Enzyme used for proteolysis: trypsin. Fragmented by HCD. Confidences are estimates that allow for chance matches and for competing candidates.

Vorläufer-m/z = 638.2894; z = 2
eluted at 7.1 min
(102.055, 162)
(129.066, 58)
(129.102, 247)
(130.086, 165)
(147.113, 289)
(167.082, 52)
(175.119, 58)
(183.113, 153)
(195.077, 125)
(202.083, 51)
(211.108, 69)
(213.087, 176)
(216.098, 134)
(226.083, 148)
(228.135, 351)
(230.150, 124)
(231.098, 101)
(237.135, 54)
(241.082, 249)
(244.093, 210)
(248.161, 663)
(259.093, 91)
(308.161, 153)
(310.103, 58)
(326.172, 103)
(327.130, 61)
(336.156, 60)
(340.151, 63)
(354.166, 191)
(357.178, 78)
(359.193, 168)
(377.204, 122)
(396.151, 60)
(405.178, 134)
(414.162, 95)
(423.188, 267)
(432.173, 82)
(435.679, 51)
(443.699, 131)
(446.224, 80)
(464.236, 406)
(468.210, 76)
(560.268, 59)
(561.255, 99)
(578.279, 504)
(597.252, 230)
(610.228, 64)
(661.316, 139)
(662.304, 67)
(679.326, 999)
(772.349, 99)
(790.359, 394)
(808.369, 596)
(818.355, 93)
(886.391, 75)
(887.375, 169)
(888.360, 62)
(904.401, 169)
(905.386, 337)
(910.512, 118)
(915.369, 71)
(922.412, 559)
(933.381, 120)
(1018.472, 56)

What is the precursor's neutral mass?
Mass (neutral) 1274.564 Da, computed as (m/z − 1.00728) × 2.

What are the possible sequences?
(pyro)-QELNETNSETK
Posterior probability: 0.99

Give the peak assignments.
102.055  imm E
129.102  y1-18
130.086  y1-17
147.113  y1
202.083  int(NS)
213.087  a2
216.098  int(TN)
226.083  int(NE-18)
228.135  int(LN)
230.150  y2-18
231.098  int(ET)
241.082  b2
244.093  int(NE)
248.161  y2
326.172  a3
336.156  b3-18
354.166  b3
357.178  int(ELN)
359.193  y3-18
377.204  y3
432.173  int(ETNS)
446.224  y4-18
464.236  y4
468.210  b4
560.268  y5-18
561.255  y5-17
578.279  y5
597.252  b5
661.316  y6-18
662.304  y6-17
679.326  y6
790.359  y7-18
808.369  y7
904.401  y8-18
905.386  y8-17
922.412  y8
1018.472  y9-17